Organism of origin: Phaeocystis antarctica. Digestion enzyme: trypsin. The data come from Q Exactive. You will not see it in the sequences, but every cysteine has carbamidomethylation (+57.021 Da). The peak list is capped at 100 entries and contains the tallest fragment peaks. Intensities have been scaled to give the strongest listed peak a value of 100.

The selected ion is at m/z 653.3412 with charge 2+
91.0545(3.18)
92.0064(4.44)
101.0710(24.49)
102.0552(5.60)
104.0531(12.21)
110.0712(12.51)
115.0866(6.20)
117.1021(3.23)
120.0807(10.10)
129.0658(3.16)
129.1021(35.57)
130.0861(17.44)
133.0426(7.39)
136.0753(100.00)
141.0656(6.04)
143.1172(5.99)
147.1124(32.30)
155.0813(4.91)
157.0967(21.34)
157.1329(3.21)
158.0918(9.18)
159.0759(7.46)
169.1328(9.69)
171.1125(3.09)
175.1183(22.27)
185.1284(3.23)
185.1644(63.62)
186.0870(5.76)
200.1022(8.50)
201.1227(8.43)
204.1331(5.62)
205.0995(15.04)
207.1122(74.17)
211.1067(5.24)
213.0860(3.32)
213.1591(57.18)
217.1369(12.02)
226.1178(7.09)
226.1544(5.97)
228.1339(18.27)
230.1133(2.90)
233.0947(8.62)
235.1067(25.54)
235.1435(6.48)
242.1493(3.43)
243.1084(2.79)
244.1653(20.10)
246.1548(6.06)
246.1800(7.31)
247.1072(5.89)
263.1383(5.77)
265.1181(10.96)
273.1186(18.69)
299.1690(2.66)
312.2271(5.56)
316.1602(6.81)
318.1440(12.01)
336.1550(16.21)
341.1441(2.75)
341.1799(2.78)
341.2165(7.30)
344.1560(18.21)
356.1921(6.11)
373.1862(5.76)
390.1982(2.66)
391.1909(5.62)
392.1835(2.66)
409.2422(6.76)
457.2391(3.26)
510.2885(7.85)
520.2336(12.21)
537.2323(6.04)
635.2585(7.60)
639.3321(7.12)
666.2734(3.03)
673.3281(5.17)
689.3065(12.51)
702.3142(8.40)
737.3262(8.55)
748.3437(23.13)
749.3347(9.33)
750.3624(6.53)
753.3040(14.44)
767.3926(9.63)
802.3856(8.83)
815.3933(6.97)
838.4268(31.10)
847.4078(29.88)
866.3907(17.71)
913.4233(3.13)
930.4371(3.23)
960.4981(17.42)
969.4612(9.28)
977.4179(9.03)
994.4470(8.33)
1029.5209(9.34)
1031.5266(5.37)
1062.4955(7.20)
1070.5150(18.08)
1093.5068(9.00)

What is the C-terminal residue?
That is lysine (K).

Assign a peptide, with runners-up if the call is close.
VLVQLSEM(ox)QDK, probability 0.99

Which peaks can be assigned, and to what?
imm Q: 101.0710
imm E: 102.0552
imm M: 104.0531
y1-H2O: 129.1021
y1-NH3: 130.0861
y1: 147.1124
a2: 185.1644
b2: 213.1591
b3: 312.2271
int. LVQ: 341.2165
y3: 390.1982
y4: 537.2323
y5: 666.2734
y6-CH4SO: 689.3065
y6: 753.3040
y7: 866.3907
y8-NH3: 977.4179
y8: 994.4470
y9-CH4SO: 1029.5209
y9: 1093.5068

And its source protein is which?
T-complex protein 1 subunit alpha (PANT1444_LOCUS13719, A0A7S0EXG9), residues 75 to 85; number of other genes with the same peptide: 1.

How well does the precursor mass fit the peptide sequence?
m/z (calc) = 653.3396; error = +2.5 ppm.

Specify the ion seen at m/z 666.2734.
The peak at m/z 666.2734 is y5: the last 5 residues (EMQDK), charge 1+.

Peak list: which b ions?
b2 and b3.